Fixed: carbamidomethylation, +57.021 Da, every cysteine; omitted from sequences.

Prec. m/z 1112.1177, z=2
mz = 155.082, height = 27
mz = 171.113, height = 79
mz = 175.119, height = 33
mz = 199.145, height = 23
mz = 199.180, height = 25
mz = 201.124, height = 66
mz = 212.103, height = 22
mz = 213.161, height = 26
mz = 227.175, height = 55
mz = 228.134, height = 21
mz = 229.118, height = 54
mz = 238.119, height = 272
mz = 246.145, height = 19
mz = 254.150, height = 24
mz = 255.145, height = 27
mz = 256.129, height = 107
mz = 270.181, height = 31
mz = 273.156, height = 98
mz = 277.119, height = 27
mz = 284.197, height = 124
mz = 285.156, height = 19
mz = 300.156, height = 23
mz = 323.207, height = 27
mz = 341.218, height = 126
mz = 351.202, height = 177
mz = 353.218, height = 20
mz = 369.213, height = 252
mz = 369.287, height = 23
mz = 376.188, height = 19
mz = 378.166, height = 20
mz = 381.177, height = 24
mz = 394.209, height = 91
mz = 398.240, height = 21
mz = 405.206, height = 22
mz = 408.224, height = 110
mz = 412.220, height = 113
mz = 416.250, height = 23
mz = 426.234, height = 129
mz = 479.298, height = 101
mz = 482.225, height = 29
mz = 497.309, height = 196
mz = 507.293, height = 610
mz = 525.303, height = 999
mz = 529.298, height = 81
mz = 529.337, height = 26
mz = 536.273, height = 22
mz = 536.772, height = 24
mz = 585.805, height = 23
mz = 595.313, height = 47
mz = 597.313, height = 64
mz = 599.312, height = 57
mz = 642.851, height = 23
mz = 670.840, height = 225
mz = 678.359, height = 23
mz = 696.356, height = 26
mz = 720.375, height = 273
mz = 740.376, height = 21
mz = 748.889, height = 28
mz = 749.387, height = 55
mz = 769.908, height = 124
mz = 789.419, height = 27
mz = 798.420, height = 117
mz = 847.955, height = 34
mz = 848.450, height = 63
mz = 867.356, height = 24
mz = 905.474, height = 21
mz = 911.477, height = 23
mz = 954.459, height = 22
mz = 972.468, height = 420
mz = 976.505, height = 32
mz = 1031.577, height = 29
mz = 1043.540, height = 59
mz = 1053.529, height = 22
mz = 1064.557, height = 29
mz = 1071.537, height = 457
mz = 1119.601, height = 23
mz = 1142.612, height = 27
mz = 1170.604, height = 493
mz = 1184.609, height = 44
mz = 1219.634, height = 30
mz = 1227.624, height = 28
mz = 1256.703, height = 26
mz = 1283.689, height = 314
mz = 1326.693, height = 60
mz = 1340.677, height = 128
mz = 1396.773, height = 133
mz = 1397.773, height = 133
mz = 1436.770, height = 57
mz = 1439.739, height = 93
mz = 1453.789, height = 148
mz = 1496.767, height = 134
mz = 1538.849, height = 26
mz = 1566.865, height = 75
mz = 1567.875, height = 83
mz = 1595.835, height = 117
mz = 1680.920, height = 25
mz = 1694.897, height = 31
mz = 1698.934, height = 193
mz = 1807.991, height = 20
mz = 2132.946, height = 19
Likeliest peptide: GVPGTIPPN[+0.9840]ATLTFEVVLLGIGG
Assignment confidence: fairly high, 85%
Alternative assignments: none
Mods: deamidation on N9 | Monoisotopic mass: 2222.2198 Da | Intensity explained: 40% | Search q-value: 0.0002 | Precursor neutral mass: 2222.221 Da | Residues the ladder does not order: G1-P3, G4-T5, P7-A10, T11-L12, T13-E15, L19-G20, I21-G23
Marked peaks:
228.134  y3-H2O
238.119  internal-PGT-H2O
246.145  y3
254.150  b3
256.129  internal-PGT
284.197  internal-LLG
285.156  y4-H2O
341.218  internal-LGIG
369.213  internal-PGTI
376.188  internal-FEV
378.166  internal-TFE
381.177  internal-PPN[+0.9840]A
394.209  b5-H2O
412.220  b5
416.250  y5
482.225  internal-PPN[+0.9840]AT
497.309  a6
507.293  b6-H2O
525.303  b6
529.337  y6
595.313  internal-PPN[+0.9840]ATL
905.474  b10
1119.601  b12
1496.767  b15
1595.835  b16
1680.920  y17-H2O
1694.897  b17
1698.934  y17
1807.991  b18

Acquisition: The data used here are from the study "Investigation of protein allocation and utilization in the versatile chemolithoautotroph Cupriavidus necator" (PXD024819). Source organism: Cupriavidus necator H16. The study asks how the chemolithoautotroph Cupriavidus necator H16 allocates its proteome across growth conditions. Cells were grown in chemostats limited by fructose, formate, succinate or ammonium, with the dilution (growth) rate raised stepwise from 0.05 to 0.25 per hour. Steady-state proteomes were quantified label-free and used to constrain a resource balance analysis model. Sample conditions: strain: H16 (DSM 428); genome: GCA_000009285.2; material: whole cells; setting: chemostat steady state; medium: minimal medium, ammonium limitation (fructose carbon source); dilution rate: 0.20 per hour. Proteins were cut into peptides with trypsin. Data were collected with HCD fragmentation on Q Exactive HF.